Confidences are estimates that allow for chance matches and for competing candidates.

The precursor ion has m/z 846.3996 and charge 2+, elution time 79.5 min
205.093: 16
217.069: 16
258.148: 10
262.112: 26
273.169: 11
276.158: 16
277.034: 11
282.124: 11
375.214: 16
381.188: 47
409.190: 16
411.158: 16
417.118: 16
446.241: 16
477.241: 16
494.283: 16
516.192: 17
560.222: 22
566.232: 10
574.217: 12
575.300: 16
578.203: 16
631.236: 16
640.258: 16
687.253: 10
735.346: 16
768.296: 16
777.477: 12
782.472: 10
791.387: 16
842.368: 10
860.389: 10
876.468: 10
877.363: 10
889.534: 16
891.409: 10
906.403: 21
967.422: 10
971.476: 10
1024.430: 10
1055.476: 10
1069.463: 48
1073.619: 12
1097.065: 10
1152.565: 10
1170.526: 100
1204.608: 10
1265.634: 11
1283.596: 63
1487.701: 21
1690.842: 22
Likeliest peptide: GFGFITYDSEEAVEK
Confidence in the match: near certain
PTMs: none | Elemental formula: C77H110N16O27 | Explained intensity: 39% | Backbone bonds with an ion: 8 of 14 | Residues the ladder does not order: G1-F2, G3-F4, S9-E10, E11-V13, E14-K15
Explained peaks: 205.093 = b2, 258.148 = y2-H2O, 276.158 = y2, 409.190 = b4, 575.300 = y5, 735.346 = y13-H2O++, 791.387 = y7, 906.403 = y8, 1069.463 = y9, 1170.526 = y10, 1283.596 = y11, 1487.701 = y13

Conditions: Sample: Arabidopsis thaliana. The proteins had been digested by trypsin. The peptides were measured on TripleTOF 5600.